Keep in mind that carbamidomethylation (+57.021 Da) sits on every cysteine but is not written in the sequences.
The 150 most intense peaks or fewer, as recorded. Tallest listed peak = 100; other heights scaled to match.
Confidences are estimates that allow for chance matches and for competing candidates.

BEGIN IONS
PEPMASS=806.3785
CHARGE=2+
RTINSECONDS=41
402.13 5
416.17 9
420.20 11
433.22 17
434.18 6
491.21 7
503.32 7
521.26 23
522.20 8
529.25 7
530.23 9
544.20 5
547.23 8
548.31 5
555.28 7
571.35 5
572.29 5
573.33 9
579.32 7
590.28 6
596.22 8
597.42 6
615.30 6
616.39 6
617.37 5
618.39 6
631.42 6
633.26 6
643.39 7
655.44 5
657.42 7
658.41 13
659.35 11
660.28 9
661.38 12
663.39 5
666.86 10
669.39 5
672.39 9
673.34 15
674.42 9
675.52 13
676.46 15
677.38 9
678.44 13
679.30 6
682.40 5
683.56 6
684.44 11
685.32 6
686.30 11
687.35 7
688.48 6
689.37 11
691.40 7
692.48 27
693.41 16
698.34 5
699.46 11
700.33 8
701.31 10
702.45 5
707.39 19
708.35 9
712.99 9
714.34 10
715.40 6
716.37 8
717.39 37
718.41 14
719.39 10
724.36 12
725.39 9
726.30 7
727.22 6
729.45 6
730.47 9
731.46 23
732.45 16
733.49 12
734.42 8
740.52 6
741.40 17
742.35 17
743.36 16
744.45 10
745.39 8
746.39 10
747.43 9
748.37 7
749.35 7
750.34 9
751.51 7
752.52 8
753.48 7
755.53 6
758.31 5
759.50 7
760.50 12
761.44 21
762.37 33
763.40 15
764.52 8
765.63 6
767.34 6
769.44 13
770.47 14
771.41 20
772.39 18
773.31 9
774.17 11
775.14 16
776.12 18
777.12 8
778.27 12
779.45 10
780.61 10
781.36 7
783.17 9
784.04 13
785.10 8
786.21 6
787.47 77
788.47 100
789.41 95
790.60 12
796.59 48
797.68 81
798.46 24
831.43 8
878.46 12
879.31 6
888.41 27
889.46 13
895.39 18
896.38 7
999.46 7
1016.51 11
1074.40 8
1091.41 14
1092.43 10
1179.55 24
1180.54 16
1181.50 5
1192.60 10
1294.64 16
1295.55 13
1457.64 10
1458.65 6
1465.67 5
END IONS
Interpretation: [+26.0157]-KYDYQGNPVTGTDK
Reliability: 75%
Alternative assignments: none
Peak labels: 420.20 -> y4, 521.26 -> y5 +T, 717.39 -> y7 +PV, 831.43 -> y8 +N, 888.41 -> y9 +G, 1016.51 -> y10 +Q, 1179.55 -> y11 +Y, 590.28 -> y11^2, 1294.64 -> y12 +D, 1457.64 -> y13 +Y, 433.22 -> b3 +[+26.0157]-KYD, 596.22 -> b4 +Y, 724.36 -> b5 +Q, 781.36 -> b6 +G, 895.39 -> b7 +N, 1192.60 -> b10 +PVT, 1465.67 -> b13 +GTD, 503.32 -> y5-18, 999.46 -> y10-17, 416.17 -> b3-17, 579.32 -> b4-17, 707.39 -> b5-17, 797.68 -> p-18^2, 434.18 -> b3 isotope, 522.20 -> y5 isotope, 708.35 -> b5-17 isotope, 718.41 -> y7 isotope, 889.46 -> y9 isotope, 896.38 -> b7 isotope, 1180.54 -> y11 isotope, 1295.55 -> y12 isotope, 1458.65 -> y13 isotope

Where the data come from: The digesting enzyme was trypsin. Which instrument? LTQ Orbitrap Velos. The fragment scans are low resolution (about ±0.5 m/z).